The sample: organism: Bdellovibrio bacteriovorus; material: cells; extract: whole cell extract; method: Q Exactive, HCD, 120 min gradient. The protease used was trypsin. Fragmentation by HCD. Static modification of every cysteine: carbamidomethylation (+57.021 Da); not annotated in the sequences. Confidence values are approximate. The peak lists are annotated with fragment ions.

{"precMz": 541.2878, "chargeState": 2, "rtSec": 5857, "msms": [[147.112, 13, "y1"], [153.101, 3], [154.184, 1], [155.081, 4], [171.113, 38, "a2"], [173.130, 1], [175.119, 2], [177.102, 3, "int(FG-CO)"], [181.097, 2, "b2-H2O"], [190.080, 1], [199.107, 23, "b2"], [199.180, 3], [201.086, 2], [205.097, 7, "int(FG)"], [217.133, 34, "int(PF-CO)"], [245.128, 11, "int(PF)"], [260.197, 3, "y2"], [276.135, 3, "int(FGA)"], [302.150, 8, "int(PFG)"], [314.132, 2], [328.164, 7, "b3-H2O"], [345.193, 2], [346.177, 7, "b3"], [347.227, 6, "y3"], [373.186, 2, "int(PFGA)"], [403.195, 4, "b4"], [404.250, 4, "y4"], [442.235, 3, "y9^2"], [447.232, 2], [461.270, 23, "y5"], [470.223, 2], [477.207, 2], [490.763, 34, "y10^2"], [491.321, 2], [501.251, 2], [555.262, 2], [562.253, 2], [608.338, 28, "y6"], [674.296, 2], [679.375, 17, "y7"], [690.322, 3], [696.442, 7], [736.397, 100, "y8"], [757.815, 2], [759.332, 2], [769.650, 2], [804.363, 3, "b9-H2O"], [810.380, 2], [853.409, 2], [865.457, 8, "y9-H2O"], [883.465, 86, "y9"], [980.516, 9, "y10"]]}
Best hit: TPFGAFGGSLK (secure)
Modifications: none
Mass error: +0.6 ppm
Bond coverage: 10 of 10